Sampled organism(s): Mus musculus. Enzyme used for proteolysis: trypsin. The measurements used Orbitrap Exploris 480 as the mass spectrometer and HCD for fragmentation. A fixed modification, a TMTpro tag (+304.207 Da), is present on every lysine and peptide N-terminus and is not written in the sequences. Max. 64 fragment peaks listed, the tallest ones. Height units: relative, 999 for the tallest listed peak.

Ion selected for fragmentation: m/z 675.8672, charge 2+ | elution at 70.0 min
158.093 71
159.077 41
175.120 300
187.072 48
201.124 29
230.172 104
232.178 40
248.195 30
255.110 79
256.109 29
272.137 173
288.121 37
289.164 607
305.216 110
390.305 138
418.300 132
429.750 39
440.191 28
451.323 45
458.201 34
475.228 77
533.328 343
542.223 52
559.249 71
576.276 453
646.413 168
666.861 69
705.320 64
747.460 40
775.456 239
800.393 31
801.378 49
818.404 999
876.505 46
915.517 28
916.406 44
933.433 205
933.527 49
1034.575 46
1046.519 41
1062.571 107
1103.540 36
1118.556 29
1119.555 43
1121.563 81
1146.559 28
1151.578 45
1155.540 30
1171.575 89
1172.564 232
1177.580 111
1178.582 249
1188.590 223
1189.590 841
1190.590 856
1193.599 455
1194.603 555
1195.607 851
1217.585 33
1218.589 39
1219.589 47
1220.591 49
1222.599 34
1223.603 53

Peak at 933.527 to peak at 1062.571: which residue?
It works out to 129.044, which fits glutamate (E) (residue mass 129.043).

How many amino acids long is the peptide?
It contains 9 residues.

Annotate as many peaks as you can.
158.093 -> y1-NH3, 159.077 -> TG internal, 175.120 -> y1, 187.072 -> GE internal, 272.137 -> y2-NH3, 288.121 -> ETG internal, 289.164 -> y2, 305.216 -> whole tag, 390.305 -> a1, 418.300 -> b1, 458.201 -> y4-NH3, 475.228 -> y4, 533.328 -> b2, 559.249 -> y5-NH3, 576.276 -> y5, 646.413 -> b3, 666.861 -> precursor-H2O(2+), 705.320 -> y6, 747.460 -> a4, 775.456 -> b4, 800.393 -> y7-H2O, 801.378 -> y7-NH3, 818.404 -> y7, 876.505 -> b5, 915.517 -> b6-H2O, 916.406 -> y8-NH3, 933.433 -> y8, 933.527 -> b6, 1034.575 -> a7, 1062.571 -> b7

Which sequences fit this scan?
IDLETGENR 99%